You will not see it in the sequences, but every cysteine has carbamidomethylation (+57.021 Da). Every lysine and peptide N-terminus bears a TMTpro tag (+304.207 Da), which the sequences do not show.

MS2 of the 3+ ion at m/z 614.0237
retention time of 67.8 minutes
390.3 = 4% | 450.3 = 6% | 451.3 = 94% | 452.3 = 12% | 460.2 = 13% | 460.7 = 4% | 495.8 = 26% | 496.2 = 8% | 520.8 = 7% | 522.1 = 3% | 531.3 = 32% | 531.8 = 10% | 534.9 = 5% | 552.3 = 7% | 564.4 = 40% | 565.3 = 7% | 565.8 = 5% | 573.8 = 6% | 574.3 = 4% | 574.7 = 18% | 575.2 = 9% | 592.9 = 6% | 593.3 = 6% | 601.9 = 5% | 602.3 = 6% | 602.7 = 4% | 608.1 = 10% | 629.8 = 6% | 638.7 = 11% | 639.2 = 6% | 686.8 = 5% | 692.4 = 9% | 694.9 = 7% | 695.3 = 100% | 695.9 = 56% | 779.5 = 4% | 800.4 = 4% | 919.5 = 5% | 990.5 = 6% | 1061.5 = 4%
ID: CLNNLAASQLK
Confidence in the match: 0.99
Formula: C67[13C]14H140N18[15N]4O23S
Theoretical neutral mass: 1839.0533 Da
Bonds covered: 6 of 10
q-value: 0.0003
From protein: Peptidyl-prolyl cis-trans isomerase FKBP8 (FKBP8, Q14318)
Protein positions: 274-284
Peak labels: 390.3 = y4^2, 451.3 = y1, 452.3 = y1 M+1, 460.2 = b5^2, 495.8 = b6^2, 531.3 = b7^2, 564.4 = y2, 565.3 = y2 M+1, 574.7 = y8^2 or b8^2, 608.1 = p-18^3, 629.8 = b9-18^2, 638.7 = b9^2, 692.4 = y3, 695.3 = b10^2, 779.5 = y4, 919.5 = b5, 990.5 = b6, 1061.5 = b7

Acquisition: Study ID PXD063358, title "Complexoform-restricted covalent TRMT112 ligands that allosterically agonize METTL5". In terms of species, the sample is from Homo sapiens. Conditions of this sample: strain: Ramos; material: cells; extract: streptavidin enrichment of probe-labelled proteins (protein-directed ABPP); method: TMT multiplex, MS3, Orbitrap; multiplexed conditions: DMSO or competitors FWG-1A, FWG-1B, FWG-2A, FWG-2B (50 µM, 3 h) followed by alkyne probes FWG-3A, FWG-3B, FWG-4A, FWG-4B (10 µM, 1 h); fraction: 09. Proteolysis was carried out with trypsin. For these spectra the fragmentation method was CID. The fragment scans are low resolution (about ±0.5 m/z).